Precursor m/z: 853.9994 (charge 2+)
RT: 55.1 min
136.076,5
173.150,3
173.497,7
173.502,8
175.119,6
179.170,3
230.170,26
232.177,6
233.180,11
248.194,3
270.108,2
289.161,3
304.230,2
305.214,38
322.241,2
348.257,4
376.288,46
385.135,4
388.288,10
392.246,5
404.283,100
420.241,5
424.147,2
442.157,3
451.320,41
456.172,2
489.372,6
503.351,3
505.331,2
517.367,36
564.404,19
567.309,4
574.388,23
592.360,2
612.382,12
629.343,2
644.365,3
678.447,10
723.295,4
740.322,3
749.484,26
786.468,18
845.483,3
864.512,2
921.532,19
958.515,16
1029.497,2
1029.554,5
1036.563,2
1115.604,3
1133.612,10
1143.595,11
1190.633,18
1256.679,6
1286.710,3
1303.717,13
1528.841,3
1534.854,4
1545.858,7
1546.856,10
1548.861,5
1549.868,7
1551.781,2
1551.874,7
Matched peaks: 270.108 -> int(GPD); 305.214 -> whole tag; 376.288 -> a1; 385.135 -> int(PDGD); 404.283 -> b1; 451.320 -> y1; 456.172 -> int(PDGDA); 489.372 -> a2; 517.367 -> b2; 564.404 -> y2; 567.309 -> y8^2; 574.388 -> b3; 678.447 -> y3; 749.484 -> y4; 786.468 -> b5; 845.483 -> p-NH3^2; 864.512 -> y5; 921.532 -> y6; 958.515 -> b7; 1029.554 -> b8; 1036.563 -> y7; 1115.604 -> y8-H2O; 1133.612 -> y8; 1143.595 -> b9; 1190.633 -> y9; 1256.679 -> b10; 1303.717 -> y10
Peptide: (+304.21)-VLGPDGDANLK(+304.21) - secure
PTMs: a TMTpro tag on the N-terminus and a TMTpro tag on K11
Calculated mass: 1705.9860 Da
Intensity explained: 71%
Cleavages seen: 10 of 10
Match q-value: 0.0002
Organism: Rattus norvegicus
Residues the ladder does not order: none

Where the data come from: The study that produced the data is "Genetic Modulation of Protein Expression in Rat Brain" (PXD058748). The sample was obtained from Rattus norvegicus. Sample conditions: material: whole brain. Proteins were cut into peptides with trypsin. Which instrument and fragmentation? Orbitrap Fusion and HCD.